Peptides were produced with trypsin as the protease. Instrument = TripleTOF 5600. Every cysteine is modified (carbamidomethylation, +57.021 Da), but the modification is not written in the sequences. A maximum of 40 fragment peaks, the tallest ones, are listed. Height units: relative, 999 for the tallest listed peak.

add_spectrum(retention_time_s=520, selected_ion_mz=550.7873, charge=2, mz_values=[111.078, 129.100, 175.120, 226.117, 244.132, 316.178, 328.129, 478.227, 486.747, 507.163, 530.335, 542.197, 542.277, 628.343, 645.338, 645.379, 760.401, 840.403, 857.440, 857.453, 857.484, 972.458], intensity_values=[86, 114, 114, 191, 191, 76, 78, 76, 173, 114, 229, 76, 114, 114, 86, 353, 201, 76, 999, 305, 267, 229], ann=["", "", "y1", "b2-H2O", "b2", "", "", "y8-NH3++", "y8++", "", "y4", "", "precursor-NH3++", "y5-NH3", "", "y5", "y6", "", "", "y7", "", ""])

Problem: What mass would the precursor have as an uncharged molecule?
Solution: Neutral mass = 2 × (m/z − 1.00728) = 1099.560 Da.

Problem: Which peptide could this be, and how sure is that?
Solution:
  KDPDDKNIR: secure, 99%

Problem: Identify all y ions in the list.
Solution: y1, y4, y5, y6, y7 and y8.

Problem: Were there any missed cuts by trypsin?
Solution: The number of missed sites is 2: after K1 and K6.

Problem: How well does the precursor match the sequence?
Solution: Compared with the calculated m/z (550.7884), the error amounts to -1.9 ppm.

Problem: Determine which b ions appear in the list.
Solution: b2.